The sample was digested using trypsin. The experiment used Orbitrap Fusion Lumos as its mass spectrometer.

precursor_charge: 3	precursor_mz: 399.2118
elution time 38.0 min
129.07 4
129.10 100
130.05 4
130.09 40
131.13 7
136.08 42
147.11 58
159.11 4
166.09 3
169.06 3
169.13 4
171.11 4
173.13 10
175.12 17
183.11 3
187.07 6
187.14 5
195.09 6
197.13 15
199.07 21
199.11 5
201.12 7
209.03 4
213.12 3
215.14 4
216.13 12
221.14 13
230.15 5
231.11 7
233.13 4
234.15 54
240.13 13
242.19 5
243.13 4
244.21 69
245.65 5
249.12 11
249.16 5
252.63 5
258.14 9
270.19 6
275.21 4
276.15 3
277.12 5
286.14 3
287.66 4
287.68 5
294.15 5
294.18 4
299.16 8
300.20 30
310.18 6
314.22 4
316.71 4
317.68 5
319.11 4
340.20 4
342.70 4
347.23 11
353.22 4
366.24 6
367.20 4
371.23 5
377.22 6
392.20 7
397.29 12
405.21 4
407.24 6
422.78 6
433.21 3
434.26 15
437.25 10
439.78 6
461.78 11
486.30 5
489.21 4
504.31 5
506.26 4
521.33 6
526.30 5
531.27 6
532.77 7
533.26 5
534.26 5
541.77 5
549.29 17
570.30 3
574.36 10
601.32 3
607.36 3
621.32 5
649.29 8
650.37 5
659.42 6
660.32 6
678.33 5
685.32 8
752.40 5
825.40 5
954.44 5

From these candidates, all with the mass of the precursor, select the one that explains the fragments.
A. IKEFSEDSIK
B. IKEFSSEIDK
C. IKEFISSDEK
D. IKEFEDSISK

Answer: D

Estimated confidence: 0.99
Peak identities: 129.10: y1-H2O; 130.09: y1-NH3; 147.11: y1; 216.13: y2-H2O; 234.15: y2; 242.19: b2; 347.23: y3; 353.22: b3-H2O; 371.23: b3; 405.21: int. KEF; 434.26: y4; 532.77: y9-H2O^2; 533.26: y9-NH3^2; 534.26: int. KEFE; 541.77: y9^2; 549.29: y5; 660.32: y6-H2O; 678.33: y6; 825.40: y7; 954.44: y8